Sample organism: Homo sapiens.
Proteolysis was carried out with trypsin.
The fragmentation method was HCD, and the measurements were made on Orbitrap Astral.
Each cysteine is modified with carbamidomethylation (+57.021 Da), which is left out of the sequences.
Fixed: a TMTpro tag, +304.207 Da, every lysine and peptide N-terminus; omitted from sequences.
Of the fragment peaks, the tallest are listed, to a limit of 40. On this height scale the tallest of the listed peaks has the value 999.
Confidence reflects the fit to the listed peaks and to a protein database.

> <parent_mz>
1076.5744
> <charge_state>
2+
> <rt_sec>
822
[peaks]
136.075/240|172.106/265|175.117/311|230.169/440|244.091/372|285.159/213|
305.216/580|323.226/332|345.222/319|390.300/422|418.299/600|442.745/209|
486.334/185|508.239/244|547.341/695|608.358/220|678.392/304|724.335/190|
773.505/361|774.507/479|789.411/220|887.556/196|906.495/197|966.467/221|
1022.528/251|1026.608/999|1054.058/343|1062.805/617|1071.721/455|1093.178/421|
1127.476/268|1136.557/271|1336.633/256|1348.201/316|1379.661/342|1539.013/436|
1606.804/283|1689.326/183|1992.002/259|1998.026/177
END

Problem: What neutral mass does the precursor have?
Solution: With 1.00728 as the proton mass, (m/z − 1.00728) × 2 = 2151.134 Da.

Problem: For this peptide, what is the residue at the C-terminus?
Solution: The residue is arginine (R).

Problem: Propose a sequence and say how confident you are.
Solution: LEIINEDDVEAYVGLR
Probability: 0.99
Runners-up: none

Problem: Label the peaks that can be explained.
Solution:
immonium Y	136.075
y1	175.117
tag ion	305.216
y3	345.222
a1	390.300
b1	418.299
b2	547.341
y6	678.392
b4	773.505
y7-H2O	789.411
b5	887.556
y8	906.495
y10	1136.557
y12	1379.661